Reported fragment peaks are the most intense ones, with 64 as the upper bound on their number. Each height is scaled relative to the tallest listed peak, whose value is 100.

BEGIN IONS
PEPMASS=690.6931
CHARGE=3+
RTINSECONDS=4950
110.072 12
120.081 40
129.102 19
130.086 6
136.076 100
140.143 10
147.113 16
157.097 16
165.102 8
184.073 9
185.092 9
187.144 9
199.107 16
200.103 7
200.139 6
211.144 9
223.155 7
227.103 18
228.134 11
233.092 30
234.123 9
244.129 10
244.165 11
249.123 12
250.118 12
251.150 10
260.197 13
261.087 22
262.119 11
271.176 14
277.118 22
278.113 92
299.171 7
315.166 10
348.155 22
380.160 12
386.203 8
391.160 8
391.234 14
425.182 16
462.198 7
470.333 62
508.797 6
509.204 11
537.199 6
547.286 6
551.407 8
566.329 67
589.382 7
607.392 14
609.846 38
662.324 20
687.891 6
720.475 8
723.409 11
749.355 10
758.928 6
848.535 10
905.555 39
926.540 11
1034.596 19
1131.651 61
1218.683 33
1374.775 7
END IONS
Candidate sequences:
- YNFEAAGVSPEGGALHPLLK: 0.99
Elemental formula: C95H144N24O28 | Calculated mass: 2069.0582 Da | Precursor mass error: -0.3 ppm | Cleavages seen: 16 of 19 | Species: Phaffia rhodozyma | Neutral mass: 2069.057 Da | Order taken from the database: Y1-N2, G7-V8, G13-A14
Matched peaks:
136.076	immonium Y
278.113	b2
566.329	y11^2+
470.333	y4
1131.651	y11
120.081	immonium F
905.555	y9
609.846	y12^2+
1218.683	y12
261.087	b2-NH3
277.118	int FE
348.155	int FEA
1034.596	y10
129.102	y1-H2O
227.103	int PE
199.107	int PE-CO
147.113	y1
425.182	b3
157.097	int GV
607.392	y5
260.197	y2
250.118	a2
249.123	int FE-CO
110.072	immonium H
723.409	y15^2+
228.134	int AGV
262.119	int NF
315.166	int AGVS
251.150	int LH
244.129	int GVS
848.535	y8
234.123	int NF-CO
185.092	int SP
187.144	y3^2+
211.144	int PL
391.160	int NFE
720.475	y6
200.103	int AAG
462.198	int NFEA
223.155	int LH-CO
299.171	int AAGV
1374.775	y14
130.086	y1-NH3
758.928	y16^2+
687.891	y14^2+
508.797	y10-H2O^2+
537.199	b4-NH3

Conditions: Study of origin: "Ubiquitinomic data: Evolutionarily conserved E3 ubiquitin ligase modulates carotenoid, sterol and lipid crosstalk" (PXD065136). The sample originates from Phaffia rhodozyma. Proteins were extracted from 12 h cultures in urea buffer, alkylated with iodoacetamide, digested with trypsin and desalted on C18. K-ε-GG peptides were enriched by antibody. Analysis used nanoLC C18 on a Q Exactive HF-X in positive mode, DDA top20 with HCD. Conditions of this sample: strain: CBS 6938; material: cells; time: 12 h culture; extract: K-ε-GG ubiquitin remnant peptide enrichment. Proteins were cut into peptides with trypsin. Spectra were acquired by HCD fragmentation; the instrument was Q Exactive HF-X.